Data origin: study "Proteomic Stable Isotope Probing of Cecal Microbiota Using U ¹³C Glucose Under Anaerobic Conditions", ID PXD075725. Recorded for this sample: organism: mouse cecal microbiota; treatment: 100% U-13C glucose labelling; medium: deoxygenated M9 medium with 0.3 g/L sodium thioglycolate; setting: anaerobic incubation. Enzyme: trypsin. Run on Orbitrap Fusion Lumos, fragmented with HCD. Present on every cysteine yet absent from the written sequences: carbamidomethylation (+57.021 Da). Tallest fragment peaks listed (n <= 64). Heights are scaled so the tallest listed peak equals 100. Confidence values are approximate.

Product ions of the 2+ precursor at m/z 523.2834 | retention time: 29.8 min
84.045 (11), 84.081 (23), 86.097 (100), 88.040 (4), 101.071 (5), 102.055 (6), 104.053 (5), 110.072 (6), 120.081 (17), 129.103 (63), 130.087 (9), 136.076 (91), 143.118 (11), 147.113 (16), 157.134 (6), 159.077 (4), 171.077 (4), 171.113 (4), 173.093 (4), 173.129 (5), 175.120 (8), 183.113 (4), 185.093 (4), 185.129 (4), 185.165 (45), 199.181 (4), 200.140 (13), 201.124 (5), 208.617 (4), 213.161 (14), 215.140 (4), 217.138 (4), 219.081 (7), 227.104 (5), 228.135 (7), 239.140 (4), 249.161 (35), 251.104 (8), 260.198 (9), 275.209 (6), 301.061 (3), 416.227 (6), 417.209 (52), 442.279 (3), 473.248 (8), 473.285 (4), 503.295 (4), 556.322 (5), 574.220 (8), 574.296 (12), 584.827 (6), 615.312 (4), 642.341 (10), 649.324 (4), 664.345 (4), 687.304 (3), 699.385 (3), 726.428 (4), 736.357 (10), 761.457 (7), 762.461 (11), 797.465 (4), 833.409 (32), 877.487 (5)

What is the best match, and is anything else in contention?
{"VLPSEMEIK": "99%"}

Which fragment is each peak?
  84.045 immonium E-H2O
  84.081 immonium K-NH3
  86.097 immonium L/I
  102.055 immonium E
  104.053 immonium M
  129.103 y1-H2O
  130.087 y1-NH3
  147.113 y1
  185.165 a2
  213.161 b2
  260.198 y2
  417.209 y7 2+
  574.220 PSEME internal
  649.324 y5
  687.304 PSEMEI internal
  736.357 y6
  833.409 y7

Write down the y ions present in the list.
y1, y2, y5, y6 and y7.

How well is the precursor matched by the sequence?
That is an error of -0.3 ppm, since the calculated m/z is 523.2835.